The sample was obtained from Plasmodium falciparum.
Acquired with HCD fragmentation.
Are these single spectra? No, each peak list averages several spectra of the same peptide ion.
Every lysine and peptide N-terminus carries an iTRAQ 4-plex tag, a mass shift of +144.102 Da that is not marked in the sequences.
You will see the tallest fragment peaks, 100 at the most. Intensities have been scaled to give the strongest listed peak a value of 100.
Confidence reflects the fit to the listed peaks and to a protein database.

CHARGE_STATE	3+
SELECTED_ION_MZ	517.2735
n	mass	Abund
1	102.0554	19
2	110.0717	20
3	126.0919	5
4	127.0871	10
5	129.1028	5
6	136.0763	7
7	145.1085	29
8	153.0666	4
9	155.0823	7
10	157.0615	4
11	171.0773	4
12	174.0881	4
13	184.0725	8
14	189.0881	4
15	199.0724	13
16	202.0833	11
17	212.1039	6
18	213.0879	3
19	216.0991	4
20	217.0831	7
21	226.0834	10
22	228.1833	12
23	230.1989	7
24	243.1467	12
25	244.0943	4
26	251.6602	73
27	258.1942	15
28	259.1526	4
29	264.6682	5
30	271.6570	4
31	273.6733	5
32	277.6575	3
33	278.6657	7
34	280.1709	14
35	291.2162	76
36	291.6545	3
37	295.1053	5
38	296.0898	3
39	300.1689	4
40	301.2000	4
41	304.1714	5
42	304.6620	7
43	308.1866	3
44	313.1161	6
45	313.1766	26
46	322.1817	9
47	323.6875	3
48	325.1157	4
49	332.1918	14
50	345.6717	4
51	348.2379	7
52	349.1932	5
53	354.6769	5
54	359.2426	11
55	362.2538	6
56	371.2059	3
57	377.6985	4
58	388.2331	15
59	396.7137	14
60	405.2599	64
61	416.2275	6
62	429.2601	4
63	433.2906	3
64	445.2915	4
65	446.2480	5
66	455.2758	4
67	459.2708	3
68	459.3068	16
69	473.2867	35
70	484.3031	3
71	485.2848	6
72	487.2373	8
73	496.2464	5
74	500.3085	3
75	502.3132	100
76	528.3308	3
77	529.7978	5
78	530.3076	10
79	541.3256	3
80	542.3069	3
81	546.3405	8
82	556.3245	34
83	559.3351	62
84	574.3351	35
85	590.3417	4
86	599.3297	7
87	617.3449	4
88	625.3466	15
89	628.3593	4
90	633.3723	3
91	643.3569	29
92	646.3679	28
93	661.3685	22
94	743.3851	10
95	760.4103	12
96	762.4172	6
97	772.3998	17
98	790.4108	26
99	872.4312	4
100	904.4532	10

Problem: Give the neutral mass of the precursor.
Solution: The calculation (m/z − 1.00728) × 3 returns 1548.799 Da.

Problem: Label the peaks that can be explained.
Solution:
y3: 502.3132
y1: 291.2162
y3^2: 251.6602
y2: 405.2599
y4: 559.3351
b4: 574.3351
b3: 473.2867
b4-H2O: 556.3245
tag ion: 145.1085
b5-H2O: 643.3569
y5: 646.3679
b6: 790.4108
b5: 661.3685
imm E: 102.0554
b6-H2O: 772.3998
y2-NH3: 388.2331
b1: 258.1942
y4^2: 280.1709
internal SE-H2O: 199.0724
y6: 760.4103
y3-NH3^2: 243.1467
internal NS: 202.0833
b2: 359.2426
internal EN-H2O: 226.0834
y6-NH3: 743.3851
internal GP-CO: 127.0871
b7: 904.4532
internal NS-H2O: 184.0725
a4: 546.3405
a1: 230.1989
internal SE: 217.0831
internal GP: 155.0823
a6: 762.4172
internal PN: 212.1039
y3-NH3: 485.2848
internal TN: 216.0991
y5-H2O: 628.3593
b3-H2O: 455.2758
internal TS-H2O: 171.0773
internal EN: 244.0943
a3: 445.2915
y7-NH3: 872.4312
y4-NH3^2: 271.6570
internal NS-CO: 174.0881
internal TS: 189.0881
a5: 633.3723
y5^2: 323.6875
y3-H2O: 484.3031
y4-NH3: 542.3069
y4-H2O: 541.3256

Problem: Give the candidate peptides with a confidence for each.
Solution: ITNTSENSGPNK
Confidence: 99%

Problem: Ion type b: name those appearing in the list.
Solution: b1, b2, b3, b4, b5, b6 and b7.

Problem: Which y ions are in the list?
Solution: y1, y2, y3, y4, y5 and y6.

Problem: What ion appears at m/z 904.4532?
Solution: m/z 904.4532 corresponds to b7, i.e. the first 7 residues (ITNTSEN), charge 1+.